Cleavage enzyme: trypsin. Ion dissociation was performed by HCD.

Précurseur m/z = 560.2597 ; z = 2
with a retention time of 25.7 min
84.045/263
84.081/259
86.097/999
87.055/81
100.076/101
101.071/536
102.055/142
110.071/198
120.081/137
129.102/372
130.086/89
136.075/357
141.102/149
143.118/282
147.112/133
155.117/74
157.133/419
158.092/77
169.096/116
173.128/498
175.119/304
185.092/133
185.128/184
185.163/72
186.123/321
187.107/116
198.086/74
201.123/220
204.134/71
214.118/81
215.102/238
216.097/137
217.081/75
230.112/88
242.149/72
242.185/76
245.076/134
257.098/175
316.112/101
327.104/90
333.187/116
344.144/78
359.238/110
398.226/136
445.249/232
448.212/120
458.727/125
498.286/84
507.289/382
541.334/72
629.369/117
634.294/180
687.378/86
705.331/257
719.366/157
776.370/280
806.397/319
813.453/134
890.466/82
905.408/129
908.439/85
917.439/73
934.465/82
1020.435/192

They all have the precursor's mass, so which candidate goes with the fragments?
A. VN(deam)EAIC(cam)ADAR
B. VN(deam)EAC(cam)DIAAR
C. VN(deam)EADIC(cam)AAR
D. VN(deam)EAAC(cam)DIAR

D. Matched b and y ions by option: 7 for A, 7 for B, 7 for C and 9 for D.

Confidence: firm, 99%
Fragment matches: {"84.045": "E-H2O immonium", "86.097": "L/I immonium", "102.055": "E immonium", "158.092": "y1-NH3+", "175.119": "y1+", "187.107": "a2+", "215.102": "b2+", "316.112": "internal-N(deam)EA", "344.144": "b3+", "359.238": "y3+", "634.294": "y5+", "705.331": "y6+", "776.370": "y7+", "905.408": "y8+", "1020.435": "y9+"}